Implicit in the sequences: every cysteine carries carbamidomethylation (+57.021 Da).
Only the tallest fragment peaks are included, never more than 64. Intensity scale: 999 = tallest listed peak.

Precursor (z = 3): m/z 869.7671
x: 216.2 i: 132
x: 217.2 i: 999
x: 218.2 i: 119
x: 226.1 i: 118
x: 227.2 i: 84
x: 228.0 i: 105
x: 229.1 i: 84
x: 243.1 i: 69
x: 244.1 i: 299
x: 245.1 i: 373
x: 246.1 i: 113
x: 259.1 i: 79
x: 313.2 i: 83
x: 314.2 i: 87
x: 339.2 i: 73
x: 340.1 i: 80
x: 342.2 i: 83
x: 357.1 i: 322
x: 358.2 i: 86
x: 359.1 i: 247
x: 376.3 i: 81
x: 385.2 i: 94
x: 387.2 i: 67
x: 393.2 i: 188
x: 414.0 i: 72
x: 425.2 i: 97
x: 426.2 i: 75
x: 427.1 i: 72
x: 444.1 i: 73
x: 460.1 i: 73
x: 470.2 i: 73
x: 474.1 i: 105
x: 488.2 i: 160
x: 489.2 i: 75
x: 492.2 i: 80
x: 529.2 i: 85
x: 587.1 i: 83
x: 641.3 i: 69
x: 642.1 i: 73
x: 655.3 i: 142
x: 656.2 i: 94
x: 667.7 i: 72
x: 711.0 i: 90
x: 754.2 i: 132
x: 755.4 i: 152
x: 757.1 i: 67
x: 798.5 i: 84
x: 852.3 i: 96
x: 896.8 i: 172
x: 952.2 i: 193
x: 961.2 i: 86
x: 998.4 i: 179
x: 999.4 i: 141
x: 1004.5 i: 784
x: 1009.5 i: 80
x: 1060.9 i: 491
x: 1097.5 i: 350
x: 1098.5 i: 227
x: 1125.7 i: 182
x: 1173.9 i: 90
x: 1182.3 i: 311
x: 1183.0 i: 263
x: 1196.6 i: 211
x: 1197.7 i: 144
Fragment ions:
217.2 → a2
1004.5 → y17(2+)
1060.9 → y18(2+)
245.1 → b2
1097.5 → y9
1182.3 → y20(2+)
359.1 → b3
1098.5 → y9 iso1
1196.6 → y10
393.2 → y3
998.4 → y8
896.8 → y15(2+)
488.2 → b4
1197.7 → y10 iso1
655.3 → y5
999.4 → y8 iso1
754.2 → y6
246.1 → y2
228.0 → y2-H2O or b2-NH3
711.0 → y12(2+)
342.2 → b3-NH3
492.2 → y4
470.2 → b4-H2O
Best hit: MLNELSQEELSHVVEDVYVFAR (firm, 99%)
Modified residues: none
Calculated mass: 2606.2687 Da
Precursor mass error: +4.1 ppm
Intensity explained: 57%
Backbone bonds with an ion: 14 of 21
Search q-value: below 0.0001
Organism: Bacillus subtilis

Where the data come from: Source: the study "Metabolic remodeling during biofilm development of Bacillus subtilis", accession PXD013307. Sample from Bacillus subtilis subsp. subtilis NCIB 3610 = ATCC 6051 = DSM 10. Time-resolved study of metabolic remodeling during pellicle biofilm development in Bacillus subtilis, combining metabolomics, transcriptomics and proteomics. Biofilm cells were sampled at time points from 8 to 32 hours of growth; these runs are proteomic analyses of late biofilm time points. Experimental condition: strain: NCIB 3610; material: pellicle biofilm cells; time: 28 h. The proteins were cleaved with trypsin. Fragmentation by HCD. Expect fragment mass errors of up to 0.5 m/z.